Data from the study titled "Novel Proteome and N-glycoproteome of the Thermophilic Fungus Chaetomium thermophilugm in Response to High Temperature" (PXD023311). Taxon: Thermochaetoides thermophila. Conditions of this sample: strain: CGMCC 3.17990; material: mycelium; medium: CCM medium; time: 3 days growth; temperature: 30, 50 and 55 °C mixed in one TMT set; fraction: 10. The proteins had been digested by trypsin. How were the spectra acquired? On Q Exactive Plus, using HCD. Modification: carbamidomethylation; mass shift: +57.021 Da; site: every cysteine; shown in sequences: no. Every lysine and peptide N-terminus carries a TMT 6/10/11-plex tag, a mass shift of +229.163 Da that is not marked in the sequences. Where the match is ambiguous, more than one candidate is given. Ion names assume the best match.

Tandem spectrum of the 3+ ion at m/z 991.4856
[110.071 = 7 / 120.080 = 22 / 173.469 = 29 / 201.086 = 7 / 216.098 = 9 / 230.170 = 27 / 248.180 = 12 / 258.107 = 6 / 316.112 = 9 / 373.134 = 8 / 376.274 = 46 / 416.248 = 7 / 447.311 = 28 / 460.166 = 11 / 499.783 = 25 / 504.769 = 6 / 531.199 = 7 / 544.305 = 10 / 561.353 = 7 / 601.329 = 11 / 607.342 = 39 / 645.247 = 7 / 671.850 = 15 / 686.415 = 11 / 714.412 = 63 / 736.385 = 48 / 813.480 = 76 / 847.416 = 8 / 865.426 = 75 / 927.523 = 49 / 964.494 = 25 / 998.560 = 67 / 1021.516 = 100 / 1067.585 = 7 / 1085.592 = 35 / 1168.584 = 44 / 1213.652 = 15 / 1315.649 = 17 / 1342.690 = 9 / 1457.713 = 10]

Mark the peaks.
[(376.274, "y1"), (447.311, "y2"), (607.342, "y3"), (736.385, "y4"), (865.426, "y5"), (964.494, "y6"), (1021.516, "y7"), (1168.584, "y8"), (1315.649, "y9"), (416.248, "b1"), (544.305, "b2"), (601.329, "b3"), (714.412, "b4"), (813.480, "b5"), (927.523, "b6"), (998.560, "b7"), (1085.592, "b8"), (1213.652, "b9"), (1342.690, "b10"), (1457.713, "b11"), (847.416, "y5-H2O"), (1067.585, "b8-H2O"), (686.415, "a4"), (201.086, "int. AE"), (216.098, "int. SQ"), (258.107, "int. QE"), (316.112, "int. EDA"), (373.134, "int. QED"), (460.166, "int. SQED"), (120.080, "imm(F)"), (230.170, "whole tag")]

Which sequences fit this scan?
WQGIVNASQEDAEFFGVEECAK - 99%

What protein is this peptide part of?
NONE-like protein (CTHT_0008190, G0RZZ7, Chaetomium thermophilum), residues 338 to 359.

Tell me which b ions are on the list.
b1, b2, b3, b4, b5, b6, b7, b8, b9, b10 and b11.